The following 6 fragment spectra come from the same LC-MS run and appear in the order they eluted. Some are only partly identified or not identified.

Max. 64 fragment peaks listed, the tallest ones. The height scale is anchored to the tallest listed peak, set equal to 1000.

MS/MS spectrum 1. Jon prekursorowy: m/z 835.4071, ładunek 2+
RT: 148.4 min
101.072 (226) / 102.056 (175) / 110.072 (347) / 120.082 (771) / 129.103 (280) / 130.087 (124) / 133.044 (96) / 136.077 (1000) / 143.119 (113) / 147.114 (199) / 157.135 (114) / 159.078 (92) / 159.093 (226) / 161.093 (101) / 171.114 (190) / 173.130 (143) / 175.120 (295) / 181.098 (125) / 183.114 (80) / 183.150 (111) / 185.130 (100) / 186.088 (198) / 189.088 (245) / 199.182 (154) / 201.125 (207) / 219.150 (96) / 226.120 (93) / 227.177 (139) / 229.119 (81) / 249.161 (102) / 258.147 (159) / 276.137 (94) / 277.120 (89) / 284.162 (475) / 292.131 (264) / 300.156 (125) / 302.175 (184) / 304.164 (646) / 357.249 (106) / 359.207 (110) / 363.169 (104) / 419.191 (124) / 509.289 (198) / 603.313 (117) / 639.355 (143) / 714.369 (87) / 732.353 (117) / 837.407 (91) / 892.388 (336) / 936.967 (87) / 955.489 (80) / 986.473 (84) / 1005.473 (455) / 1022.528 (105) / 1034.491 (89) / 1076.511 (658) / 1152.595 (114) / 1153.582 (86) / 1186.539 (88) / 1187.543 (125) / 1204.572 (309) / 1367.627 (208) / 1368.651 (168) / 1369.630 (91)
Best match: TSIYQALC[Carbamidomethyl]EALDER isolated at M+1
Conf.: 0.99
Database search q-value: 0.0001
Protein: General negative regulator of transcription subunit 1 (CDC39, A0A1D8PQD2)
Taxon: Candida albicans
Stretches of unproven order: T1-S2, A10-L11
Fragment annotation:
101.072 (226) Imm-Q / 102.056 (175) Imm-E / 110.072 (347) ? / 120.082 (771) ? / 129.103 (280) ? / 130.087 (124) ? / 133.044 (96) Imm-C(cam) / 136.077 (1000) Imm-Y / 143.119 (113) ? / 147.114 (199) ? / 157.135 (114) int(AL-CO) / 159.078 (92) ? / 159.093 (226) ? / 161.093 (101) a2 / 171.114 (190) ? / 173.130 (143) int(SI-CO) / 175.120 (295) y1 / 181.098 (125) ? / 183.114 (80) int(SI-H2O) / 183.150 (111) ? / 185.130 (100) int(AL) / 186.088 (198) ? / 189.088 (245) b2 / 199.182 (154) ? / 201.125 (207) int(SI) / 219.150 (96) ? / 226.120 (93) ? / 227.177 (139) ? / 229.119 (81) int(LD) / 249.161 (102) ? / 258.147 (159) ? / 276.137 (94) ? / 277.120 (89) ? / 284.162 (475) b3-H2O / 292.131 (264) int(YQ) / 300.156 (125) int(ALD) / 302.175 (184) b3 / 304.164 (646) y2 / 357.249 (106) ? / 359.207 (110) ? / 363.169 (104) int(YQA) / 419.191 (124) y3 / 509.289 (198) ? / 603.313 (117) y5 / 639.355 (143) ? / 714.369 (87) ? / 732.353 (117) y6 / 837.407 (91) ? / 892.388 (336) y7 / 936.967 (87) ? / 955.489 (80) ? / 986.473 (84) ? / 1005.473 (455) y8 / 1022.528 (105) ? / 1034.491 (89) ? / 1076.511 (658) y9 / 1152.595 (114) ? / 1153.582 (86) ? / 1186.539 (88) ? / 1187.543 (125) y10-NH3 / 1204.572 (309) y10 / 1367.627 (208) y11 / 1368.651 (168) ? / 1369.630 (91) ?

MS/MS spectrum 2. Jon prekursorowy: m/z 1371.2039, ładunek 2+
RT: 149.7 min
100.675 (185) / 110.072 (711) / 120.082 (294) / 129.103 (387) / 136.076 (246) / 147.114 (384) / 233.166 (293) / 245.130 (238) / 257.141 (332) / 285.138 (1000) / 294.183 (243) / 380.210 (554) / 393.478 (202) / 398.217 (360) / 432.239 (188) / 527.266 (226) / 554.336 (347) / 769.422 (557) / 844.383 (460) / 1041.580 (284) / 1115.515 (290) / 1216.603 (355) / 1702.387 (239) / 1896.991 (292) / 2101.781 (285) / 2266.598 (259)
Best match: HFLETTDTGLTQNEIATVSGAFLFK isolated at M+1
Conf.: 0.90
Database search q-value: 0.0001
Protein: Uncharacterized protein (CAALFM_C400230WA, A0A1D8PKZ4)
Taxon: Candida albicans
Stretches of unproven order: H1-F2, T5-D7, T8-L10, Q12-V18, S19-A21, F22-L23
Fragment annotation:
100.675 (185) ? / 110.072 (711) Imm-H / 120.082 (294) Imm-F / 129.103 (387) y1-H2O / 136.076 (246) ? / 147.114 (384) y1 / 233.166 (293) ? / 245.130 (238) ? / 257.141 (332) a2 / 285.138 (1000) b2 / 294.183 (243) y2 / 380.210 (554) b3-H2O / 393.478 (202) ? / 398.217 (360) b3 / 432.239 (188) ? / 527.266 (226) b4 / 554.336 (347) y4 / 769.422 (557) y7 / 844.383 (460) b7 / 1041.580 (284) ? / 1115.515 (290) b10 / 1216.603 (355) b11 / 1702.387 (239) ? / 1896.991 (292) y18 / 2101.781 (285) ? / 2266.598 (259) ?

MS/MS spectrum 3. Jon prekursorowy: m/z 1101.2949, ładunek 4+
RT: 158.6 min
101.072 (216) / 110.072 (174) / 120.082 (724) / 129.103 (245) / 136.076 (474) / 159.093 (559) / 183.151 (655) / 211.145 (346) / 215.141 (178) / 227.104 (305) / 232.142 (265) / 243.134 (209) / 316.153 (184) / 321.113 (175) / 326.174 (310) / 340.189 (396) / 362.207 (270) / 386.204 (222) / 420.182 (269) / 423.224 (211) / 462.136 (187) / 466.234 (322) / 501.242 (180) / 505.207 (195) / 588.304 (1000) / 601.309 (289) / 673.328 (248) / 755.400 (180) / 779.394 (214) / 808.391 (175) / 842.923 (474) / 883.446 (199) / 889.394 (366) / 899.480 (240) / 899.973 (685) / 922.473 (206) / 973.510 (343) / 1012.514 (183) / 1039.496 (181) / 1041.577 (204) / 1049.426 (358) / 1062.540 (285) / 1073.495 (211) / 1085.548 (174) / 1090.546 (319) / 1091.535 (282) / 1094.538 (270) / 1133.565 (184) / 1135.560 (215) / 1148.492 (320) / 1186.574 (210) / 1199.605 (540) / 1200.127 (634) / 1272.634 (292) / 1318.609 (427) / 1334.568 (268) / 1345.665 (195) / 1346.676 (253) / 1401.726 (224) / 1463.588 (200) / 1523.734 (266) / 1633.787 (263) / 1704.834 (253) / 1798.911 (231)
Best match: NVFDVHIHQPGTPLEIPEVFQPIETVQWVC[Carbamidomethyl]GEDPENTK isolated at M+3
Conf.: 0.80
Not ruled out: NVFDVHIHQPGTPLEIPEVFQPIETVQ[Deamidated]WVC[Carbamidomethyl]GEDPENTK isolated at M+2 (0.05); anything else (0.15)
The extra dalton could be deamidation or an isotope peak.
Protein: Rab GTPase-binding protein (SRO77, Q59RK1)
Taxon: Candida albicans
Fragment annotation, assuming the first:
101.072 (216) Imm-Q / 110.072 (174) Imm-H / 120.082 (724) Imm-F / 129.103 (245) y1-H2O / 136.076 (474) ? / 159.093 (559) Imm-W / 183.151 (655) ? / 211.145 (346) ? / 215.141 (178) ? / 227.104 (305) ? / 232.142 (265) ? / 243.134 (209) ? / 316.153 (184) ? / 321.113 (175) ? / 326.174 (310) int(PEV) / 340.189 (396) int(PLE) / 362.207 (270) y3 / 386.204 (222) ? / 420.182 (269) ? / 423.224 (211) ? / 462.136 (187) ? / 466.234 (322) ? / 501.242 (180) ? / 505.207 (195) ? / 588.304 (1000) y5 / 601.309 (289) ? / 673.328 (248) b12^2+ / 755.400 (180) ? / 779.394 (214) ? / 808.391 (175) b7-NH3 / 842.923 (474) b15^2+ / 883.446 (199) ? / 889.394 (366) y8 / 899.480 (240) b16^2+ / 899.973 (685) ? / 922.473 (206) ? / 973.510 (343) ? / 1012.514 (183) b18^2+ / 1039.496 (181) ? / 1041.577 (204) ? / 1049.426 (358) y9 / 1062.540 (285) ? / 1073.495 (211) b9-NH3 / 1085.548 (174) ? / 1090.546 (319) b9 / 1091.535 (282) ? / 1094.538 (270) ? / 1133.565 (184) ? / 1135.560 (215) ? / 1148.492 (320) y10 / 1186.574 (210) ? / 1199.605 (540) b21^2+ / 1200.127 (634) ? / 1272.634 (292) ? / 1318.609 (427) ? / 1334.568 (268) y11 / 1345.665 (195) b12 / 1346.676 (253) b35^3+ / 1401.726 (224) ? / 1463.588 (200) ? / 1523.734 (266) ? / 1633.787 (263) ? / 1704.834 (253) ? / 1798.911 (231) ?

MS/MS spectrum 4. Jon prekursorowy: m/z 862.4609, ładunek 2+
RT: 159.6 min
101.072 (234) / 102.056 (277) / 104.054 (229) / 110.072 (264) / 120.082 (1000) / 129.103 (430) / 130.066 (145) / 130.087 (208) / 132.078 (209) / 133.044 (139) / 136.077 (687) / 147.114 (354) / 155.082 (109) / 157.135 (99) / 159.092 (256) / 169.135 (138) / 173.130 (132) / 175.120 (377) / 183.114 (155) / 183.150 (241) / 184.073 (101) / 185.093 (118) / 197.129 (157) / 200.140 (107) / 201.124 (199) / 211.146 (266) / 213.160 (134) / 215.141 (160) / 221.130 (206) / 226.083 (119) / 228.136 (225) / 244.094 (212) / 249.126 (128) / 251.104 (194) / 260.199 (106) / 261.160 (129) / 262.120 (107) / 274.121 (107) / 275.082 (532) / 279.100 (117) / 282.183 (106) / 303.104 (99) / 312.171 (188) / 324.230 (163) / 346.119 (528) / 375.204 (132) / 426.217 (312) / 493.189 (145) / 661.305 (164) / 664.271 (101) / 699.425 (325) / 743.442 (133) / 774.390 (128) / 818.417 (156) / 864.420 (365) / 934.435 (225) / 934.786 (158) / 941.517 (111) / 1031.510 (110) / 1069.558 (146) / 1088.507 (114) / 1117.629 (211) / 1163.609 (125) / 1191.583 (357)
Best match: NC[Carbamidomethyl]AFINFINIANAIK isolated at M+1
Conf.: 0.99
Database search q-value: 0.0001
Protein: RRM domain-containing protein (CAALFM_C602690CA, A0A1D8PPY6)
Taxon: Candida albicans
Stretches of unproven order: N1-C2, N6-I8, N9-A13
Fragment annotation:
101.072 (234) ? / 102.056 (277) ? / 104.054 (229) ? / 110.072 (264) ? / 120.082 (1000) Imm-F / 129.103 (430) y1-H2O / 130.066 (145) ? / 130.087 (208) y1-NH3 / 132.078 (209) ? / 133.044 (139) Imm-C(cam) / 136.077 (687) ? / 147.114 (354) y1 / 155.082 (109) ? / 157.135 (99) ? / 159.092 (256) ? / 169.135 (138) ? / 173.130 (132) ? / 175.120 (377) ? / 183.114 (155) ? / 183.150 (241) ? / 184.073 (101) ? / 185.093 (118) ? / 197.129 (157) ? / 200.140 (107) ? / 201.124 (199) ? / 211.146 (266) ? / 213.160 (134) ? / 215.141 (160) ? / 221.130 (206) ? / 226.083 (119) ? / 228.136 (225) ? / 244.094 (212) ? / 249.126 (128) ? / 251.104 (194) ? / 260.199 (106) y2 / 261.160 (129) ? / 262.120 (107) ? / 274.121 (107) ? / 275.082 (532) b2 / 279.100 (117) ? / 282.183 (106) ? / 303.104 (99) ? / 312.171 (188) ? / 324.230 (163) ? / 346.119 (528) b3 / 375.204 (132) int(FIN) / 426.217 (312) ? / 493.189 (145) b4 / 661.305 (164) ? / 664.271 (101) ? / 699.425 (325) ? / 743.442 (133) y7 / 774.390 (128) ? / 818.417 (156) ? / 864.420 (365) ? / 934.435 (225) ? / 934.786 (158) ? / 941.517 (111) ? / 1031.510 (110) ? / 1069.558 (146) ? / 1088.507 (114) ? / 1117.629 (211) y10 / 1163.609 (125) ? / 1191.583 (357) ?

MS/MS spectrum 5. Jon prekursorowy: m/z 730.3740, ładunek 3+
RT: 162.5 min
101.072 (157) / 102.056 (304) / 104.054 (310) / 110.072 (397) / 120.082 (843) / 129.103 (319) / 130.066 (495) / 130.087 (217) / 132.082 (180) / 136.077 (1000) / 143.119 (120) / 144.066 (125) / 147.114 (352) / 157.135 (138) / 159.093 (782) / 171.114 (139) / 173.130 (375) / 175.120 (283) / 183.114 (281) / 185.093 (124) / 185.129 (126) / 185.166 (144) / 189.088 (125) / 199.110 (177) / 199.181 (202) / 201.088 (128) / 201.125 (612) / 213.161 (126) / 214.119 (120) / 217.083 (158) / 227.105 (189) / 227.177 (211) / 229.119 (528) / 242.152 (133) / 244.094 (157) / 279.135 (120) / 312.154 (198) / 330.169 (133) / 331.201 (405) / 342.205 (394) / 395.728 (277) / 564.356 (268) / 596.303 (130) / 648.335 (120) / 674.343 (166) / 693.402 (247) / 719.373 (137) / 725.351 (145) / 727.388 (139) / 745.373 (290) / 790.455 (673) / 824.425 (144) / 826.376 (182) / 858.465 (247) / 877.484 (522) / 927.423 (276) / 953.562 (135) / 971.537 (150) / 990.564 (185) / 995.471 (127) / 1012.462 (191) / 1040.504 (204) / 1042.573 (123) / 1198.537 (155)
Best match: DTIMIHDWWLSPELYLR isolated at M+1
Conf.: 0.99
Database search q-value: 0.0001
Protein: Phospholipase (PLD1, A0A1D8PF62)
Taxon: Candida albicans
Stretches of unproven order: D1-T2, M4-D7, L14-L16
Fragment annotation:
101.072 (157) ? / 102.056 (304) Imm-E / 104.054 (310) Imm-M / 110.072 (397) Imm-H / 120.082 (843) ? / 129.103 (319) ? / 130.066 (495) ? / 130.087 (217) ? / 132.082 (180) ? / 136.077 (1000) Imm-Y / 143.119 (120) ? / 144.066 (125) ? / 147.114 (352) ? / 157.135 (138) ? / 159.093 (782) Imm-W / 171.114 (139) ? / 173.130 (375) ? / 175.120 (283) y1 / 183.114 (281) ? / 185.093 (124) ? / 185.129 (126) ? / 185.166 (144) ? / 189.088 (125) a2 / 199.110 (177) ? / 199.181 (202) ? / 201.088 (128) ? / 201.125 (612) ? / 213.161 (126) ? / 214.119 (120) ? / 217.083 (158) b2 / 227.105 (189) ? / 227.177 (211) ? / 229.119 (528) ? / 242.152 (133) ? / 244.094 (157) ? / 279.135 (120) ? / 312.154 (198) b3-H2O / 330.169 (133) b3 / 331.201 (405) ? / 342.205 (394) ? / 395.728 (277) y6^2+ / 564.356 (268) y4 / 596.303 (130) ? / 648.335 (120) ? / 674.343 (166) ? / 693.402 (247) y5 / 719.373 (137) ? / 725.351 (145) ? / 727.388 (139) ? / 745.373 (290) ? / 790.455 (673) y6 / 824.425 (144) ? / 826.376 (182) b7 / 858.465 (247) ? / 877.484 (522) y7 / 927.423 (276) ? / 953.562 (135) ? / 971.537 (150) ? / 990.564 (185) y8 / 995.471 (127) ? / 1012.462 (191) b8 / 1040.504 (204) ? / 1042.573 (123) ? / 1198.537 (155) b9

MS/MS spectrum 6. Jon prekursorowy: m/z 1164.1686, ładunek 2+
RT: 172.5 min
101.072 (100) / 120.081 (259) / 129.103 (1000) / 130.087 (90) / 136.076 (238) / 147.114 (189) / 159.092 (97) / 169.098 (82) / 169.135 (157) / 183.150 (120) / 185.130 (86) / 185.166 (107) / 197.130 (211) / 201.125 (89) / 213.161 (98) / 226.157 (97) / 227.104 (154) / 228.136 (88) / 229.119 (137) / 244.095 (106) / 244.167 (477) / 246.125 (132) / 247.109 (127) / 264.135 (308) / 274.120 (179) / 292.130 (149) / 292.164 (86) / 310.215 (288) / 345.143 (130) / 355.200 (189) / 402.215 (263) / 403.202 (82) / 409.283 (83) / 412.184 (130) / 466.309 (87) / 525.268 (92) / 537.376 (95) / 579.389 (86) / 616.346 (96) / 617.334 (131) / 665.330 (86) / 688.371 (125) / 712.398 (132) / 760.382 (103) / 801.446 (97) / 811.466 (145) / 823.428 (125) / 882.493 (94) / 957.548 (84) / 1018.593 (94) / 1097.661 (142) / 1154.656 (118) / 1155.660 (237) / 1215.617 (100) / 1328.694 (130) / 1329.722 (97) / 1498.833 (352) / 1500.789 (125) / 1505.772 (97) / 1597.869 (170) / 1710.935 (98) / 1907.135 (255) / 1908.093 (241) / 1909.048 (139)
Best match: QYKPVLVGLIEEGVLALMEPK isolated at M+1
Conf.: 0.99
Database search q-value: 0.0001
Protein: V-type proton ATPase subunit E (VMA4, O94072)
Taxon: Candida albicans
Stretches of unproven order: Q1-Y2, K3-V5, G8-L9, G13-V14, L17-E19
Fragment annotation:
101.072 (100) a1 / 120.081 (259) ? / 129.103 (1000) y1-H2O / 130.087 (90) y1-NH3 / 136.076 (238) Imm-Y / 147.114 (189) y1 / 159.092 (97) ? / 169.098 (82) ? / 169.135 (157) ? / 183.150 (120) ? / 185.130 (86) ? / 185.166 (107) ? / 197.130 (211) ? / 201.125 (89) ? / 213.161 (98) ? / 226.157 (97) y2-H2O / 227.104 (154) ? / 228.136 (88) ? / 229.119 (137) ? / 244.095 (106) ? / 244.167 (477) y2 / 246.125 (132) ? / 247.109 (127) ? / 264.135 (308) a2 / 274.120 (179) b2-H2O / 292.130 (149) b2 / 292.164 (86) ? / 310.215 (288) int(PVL) / 345.143 (130) ? / 355.200 (189) y3-H2O / 402.215 (263) b3-H2O / 403.202 (82) b3-NH3 / 409.283 (83) int(PVLV) / 412.184 (130) ? / 466.309 (87) ? / 525.268 (92) ? / 537.376 (95) ? / 579.389 (86) int(PVLVGL) / 616.346 (96) b5 / 617.334 (131) y5 / 665.330 (86) ? / 688.371 (125) y6 / 712.398 (132) b6-NH3 / 760.382 (103) ? / 801.446 (97) y7 / 811.466 (145) b7-NH3 / 823.428 (125) ? / 882.493 (94) ? / 957.548 (84) y9 / 1018.593 (94) ? / 1097.661 (142) ? / 1154.656 (118) parent-H2O^2+ / 1155.660 (237) ? / 1215.617 (100) y11 / 1328.694 (130) y12 / 1329.722 (97) ? / 1498.833 (352) y14 / 1500.789 (125) ? / 1505.772 (97) ? / 1597.869 (170) y15 / 1710.935 (98) ? / 1907.135 (255) ? / 1908.093 (241) ? / 1909.048 (139) ?

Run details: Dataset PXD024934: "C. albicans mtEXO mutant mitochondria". The biological material was derived from Candida albicans. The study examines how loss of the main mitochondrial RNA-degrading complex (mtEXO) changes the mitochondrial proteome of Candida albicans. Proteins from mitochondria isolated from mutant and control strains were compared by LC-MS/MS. Experimental condition: material: isolated mitochondria; extract: FASP trypsin digest. The protein sample was treated with trypsin for digestion. Acquisition details: instrument LTQ Orbitrap Elite, fragmentation HCD.